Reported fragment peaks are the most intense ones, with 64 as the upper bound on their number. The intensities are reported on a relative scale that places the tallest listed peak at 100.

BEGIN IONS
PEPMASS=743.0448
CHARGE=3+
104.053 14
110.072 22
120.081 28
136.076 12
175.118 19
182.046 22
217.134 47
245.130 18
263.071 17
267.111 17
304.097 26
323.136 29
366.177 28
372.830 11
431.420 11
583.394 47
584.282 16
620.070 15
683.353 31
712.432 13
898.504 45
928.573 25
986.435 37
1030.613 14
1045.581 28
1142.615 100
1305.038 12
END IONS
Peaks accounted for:
y1 +R 175.118
y5 583.394
y6 +E 712.432
y8 +GE 898.504
y9 +F 1045.581
y10 +P 1142.615
b2 +EH 267.111
b3 +V 366.177
b5 +AF 584.282
b6 +V 683.353
b9 +MGD 986.435
internal PF-CO 217.134
internal PF 245.130
internal MGD 304.097
immonium M 104.053
immonium H 110.072
immonium F 120.081
Match: EHVAFVMGDVPFGEEPVLVR
Match probability: 0.99
Runners-up: -
Molecular formula: C102H155N25O29S
Precursor mass error: -0.8 ppm
Intensity explained: 76%
Bond coverage: 11 of 19
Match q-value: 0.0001
Taxon: Bacillus subtilis
Order not fixed by the main ion series: E1-H2, A4-F5, M7-D9, G13-E14, P16-V19

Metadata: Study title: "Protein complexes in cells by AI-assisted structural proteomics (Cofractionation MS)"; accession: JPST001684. Organism of origin: Bacillus subtilis subsp. subtilis str. 168. The sample: strain: 168. enzyme=trypsin. Measured on Q Exactive.